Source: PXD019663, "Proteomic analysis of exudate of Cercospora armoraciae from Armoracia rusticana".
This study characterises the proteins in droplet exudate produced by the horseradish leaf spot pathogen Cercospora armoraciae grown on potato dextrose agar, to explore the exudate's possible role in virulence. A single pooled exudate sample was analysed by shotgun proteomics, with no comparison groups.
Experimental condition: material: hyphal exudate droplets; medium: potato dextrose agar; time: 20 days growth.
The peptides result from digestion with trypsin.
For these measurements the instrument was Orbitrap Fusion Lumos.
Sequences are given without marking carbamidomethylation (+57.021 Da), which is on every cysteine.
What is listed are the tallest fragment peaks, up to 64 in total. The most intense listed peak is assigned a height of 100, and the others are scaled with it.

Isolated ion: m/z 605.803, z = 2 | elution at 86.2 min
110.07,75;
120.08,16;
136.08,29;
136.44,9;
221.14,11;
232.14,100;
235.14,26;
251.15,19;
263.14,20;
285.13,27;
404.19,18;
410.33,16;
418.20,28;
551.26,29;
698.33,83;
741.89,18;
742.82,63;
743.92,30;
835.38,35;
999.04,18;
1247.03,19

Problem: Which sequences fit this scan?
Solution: {"VYIHFFGDGR": 0.99}

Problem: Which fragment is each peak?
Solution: 232.14: y2, 698.33: y6, 110.07: Imm-H, 835.38: y7, 136.08: Imm-Y, 551.26: y5, 418.20: y7²⁺, 285.13: int HF, 235.14: a2, 263.14: b2, 251.15: int IH, 404.19: y4, 120.08: Imm-F

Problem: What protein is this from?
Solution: 2,3-bisphosphoglycerate-independent phosphoglycerate mutase (CKM354_001078700, A0A9P3FJX9, Cercospora kikuchii), residues 154 to 163; number of other genes with the same peptide: 1.

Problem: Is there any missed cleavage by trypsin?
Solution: Zero.

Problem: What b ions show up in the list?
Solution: b2.

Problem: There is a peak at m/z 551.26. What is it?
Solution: The ion y5 accounts for m/z 551.26: the last 5 residues (FGDGR), charge 1+.